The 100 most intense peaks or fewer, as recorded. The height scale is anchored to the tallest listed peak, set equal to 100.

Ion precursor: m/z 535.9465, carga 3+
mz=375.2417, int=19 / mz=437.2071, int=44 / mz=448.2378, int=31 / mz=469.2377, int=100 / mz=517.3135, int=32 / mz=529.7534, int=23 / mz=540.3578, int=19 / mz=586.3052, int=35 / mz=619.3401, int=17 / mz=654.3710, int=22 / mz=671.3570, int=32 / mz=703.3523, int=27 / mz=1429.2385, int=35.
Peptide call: TVPHLADAM[+15.9949]HAAVTR
Confidence in the match: 90%
Modified residues: oxidation on M9; Chemical formula: C68H112N22O21S; Theoretical neutral mass: 1604.8093 Da; Mass error: +5.2 ppm; Bond coverage: 6 of 14; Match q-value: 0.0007; Stretches of unproven order: T1-V2, P3-H4, A6-M9, V13-R15
Explained peaks: 375.2417 y3 | 469.2377 y13^3 | 517.3135 y5 | 529.7534 y10^2 | 586.3052 y11^2 | 654.3710 y6 | 671.3570 y13-64^2 | 703.3523 y13^2

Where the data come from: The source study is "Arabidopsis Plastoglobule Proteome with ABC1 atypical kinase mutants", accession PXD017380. The sample was sourced from Arabidopsis thaliana. Protease used: trypsin. Instrument | Q Exactive.